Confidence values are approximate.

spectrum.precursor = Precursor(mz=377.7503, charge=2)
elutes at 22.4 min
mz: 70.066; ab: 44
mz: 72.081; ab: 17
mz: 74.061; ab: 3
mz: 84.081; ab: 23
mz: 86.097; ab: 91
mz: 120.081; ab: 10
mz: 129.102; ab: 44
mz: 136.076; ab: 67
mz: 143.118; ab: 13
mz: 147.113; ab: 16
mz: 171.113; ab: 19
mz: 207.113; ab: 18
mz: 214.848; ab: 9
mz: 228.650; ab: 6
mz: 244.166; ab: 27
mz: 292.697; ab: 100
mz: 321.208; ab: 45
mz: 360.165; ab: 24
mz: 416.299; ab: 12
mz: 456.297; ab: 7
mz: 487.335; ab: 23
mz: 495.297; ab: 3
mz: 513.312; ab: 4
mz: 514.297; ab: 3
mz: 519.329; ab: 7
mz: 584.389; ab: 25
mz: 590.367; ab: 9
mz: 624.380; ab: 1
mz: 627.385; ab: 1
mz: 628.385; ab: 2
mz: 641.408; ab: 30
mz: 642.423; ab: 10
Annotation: immonium P 70.066; immonium K-NH3 84.081; immonium L/I 86.097; y1-H2O 129.102; a2 143.118; y1 147.113; b2 171.113; y5 2+ 292.697; y6 2+ 321.208; y3 416.299; y4 487.335; y5 584.389; y6-NH3 624.380; y6 641.408
Plausible peptides:
1. LGPAIRK (confidence 95%)
PTMs: none
Formula: C34H63N11O8
Calculated monoisotopic mass: 753.4861 Da
Mass error: -0.1 ppm
Measured neutral mass: 753.486 Da

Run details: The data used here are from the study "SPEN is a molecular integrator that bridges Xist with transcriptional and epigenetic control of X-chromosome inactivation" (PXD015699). Species of origin: Mus musculus. Conditions of this sample: material: nuclear extract; extract: GFP-trap immunoprecipitate. Proteins were cut into peptides with trypsin. MS/MS on Q Exactive HF-X, fragmentation by HCD.